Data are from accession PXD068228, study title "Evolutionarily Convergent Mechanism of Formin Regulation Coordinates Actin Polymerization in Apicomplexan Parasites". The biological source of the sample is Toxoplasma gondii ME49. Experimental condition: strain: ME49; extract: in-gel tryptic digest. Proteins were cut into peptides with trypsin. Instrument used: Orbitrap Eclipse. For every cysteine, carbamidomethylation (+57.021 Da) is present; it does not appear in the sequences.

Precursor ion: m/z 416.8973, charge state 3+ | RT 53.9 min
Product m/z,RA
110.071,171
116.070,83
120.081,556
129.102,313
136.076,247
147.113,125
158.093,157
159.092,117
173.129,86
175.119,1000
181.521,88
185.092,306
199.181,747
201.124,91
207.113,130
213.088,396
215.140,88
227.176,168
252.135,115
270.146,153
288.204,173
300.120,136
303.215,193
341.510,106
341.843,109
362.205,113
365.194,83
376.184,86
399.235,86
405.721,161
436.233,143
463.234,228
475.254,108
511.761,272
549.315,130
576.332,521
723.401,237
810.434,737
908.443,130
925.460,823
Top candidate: ILPDSFCLKR (near certain, 99%)
Formula: C56H93N15O15S; Monoisotopic mass: 1247.6696 Da; Precursor error: +0.4 ppm; Intensity explained: 73%; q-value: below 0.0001; Taxon: Toxoplasma gondii; Precursor neutral mass: 1247.670 Da; Stretches of unproven order: C7-L8
Peak labels:
175.119  y1
925.460  y7
199.181  a2
810.434  y6
120.081  imm(F)
576.332  y4
213.088  int PD
185.092  int PD-CO
511.761  y8^2
723.401  y5
463.234  y7^2
303.215  y2
227.176  b2
405.721  y6^2
158.093  y1-NH3
300.120  int PDS
908.443  y7-NH3
362.205  y5^2
341.843  y8^3 isotope
341.510  y8^3